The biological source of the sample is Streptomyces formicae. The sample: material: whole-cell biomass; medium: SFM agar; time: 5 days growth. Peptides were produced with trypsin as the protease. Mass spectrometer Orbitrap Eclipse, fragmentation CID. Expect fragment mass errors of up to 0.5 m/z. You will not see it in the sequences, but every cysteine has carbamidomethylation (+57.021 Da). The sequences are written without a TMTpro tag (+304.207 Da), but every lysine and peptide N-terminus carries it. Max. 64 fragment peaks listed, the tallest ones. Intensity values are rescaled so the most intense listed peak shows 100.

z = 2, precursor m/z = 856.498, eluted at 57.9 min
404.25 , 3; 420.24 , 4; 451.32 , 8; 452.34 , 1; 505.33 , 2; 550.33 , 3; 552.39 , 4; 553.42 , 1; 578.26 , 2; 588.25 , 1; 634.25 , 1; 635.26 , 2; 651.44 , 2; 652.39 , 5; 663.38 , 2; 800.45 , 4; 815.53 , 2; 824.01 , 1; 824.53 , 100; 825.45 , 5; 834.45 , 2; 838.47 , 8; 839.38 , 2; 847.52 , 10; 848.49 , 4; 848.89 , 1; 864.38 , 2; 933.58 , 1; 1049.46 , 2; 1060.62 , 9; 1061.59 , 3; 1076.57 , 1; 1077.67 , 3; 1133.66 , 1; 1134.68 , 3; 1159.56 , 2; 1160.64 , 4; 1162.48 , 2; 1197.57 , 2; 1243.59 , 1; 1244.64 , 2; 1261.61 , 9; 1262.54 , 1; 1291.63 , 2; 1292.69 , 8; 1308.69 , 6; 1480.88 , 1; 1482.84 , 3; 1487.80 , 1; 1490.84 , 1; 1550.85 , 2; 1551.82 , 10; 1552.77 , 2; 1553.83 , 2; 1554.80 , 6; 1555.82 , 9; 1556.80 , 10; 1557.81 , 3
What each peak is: b1 = 404.25 | y1 = 451.32 | y1 13C = 452.34 | b2 = 505.33 | y2 = 550.33 | b3 = 652.39 | y3 = 663.38 | precursor-H2O++ = 847.52 | b5 = 864.38 | b7 = 1049.46 | y7 = 1060.62 | y7 13C = 1061.59 | a8 = 1134.68 | b9-NH3 = 1244.64 | b9 = 1261.61 | b9 13C = 1262.54 | y9 = 1308.69
Candidate peptides:
1. VTM[+15.9949]PDGQIVK (confidence 99%)
PTMs: oxidation on M3; Protein match: 2,3,4,5-tetrahydropyridine-2,6-dicarboxylate N-succinyltransferase (dapD, A0ABY3WSC8); Location: 283-292; Taxon: Streptomyces formicae; Measured neutral mass: 1710.981 Da; Stretches of unproven order: P4-D5, G6-Q7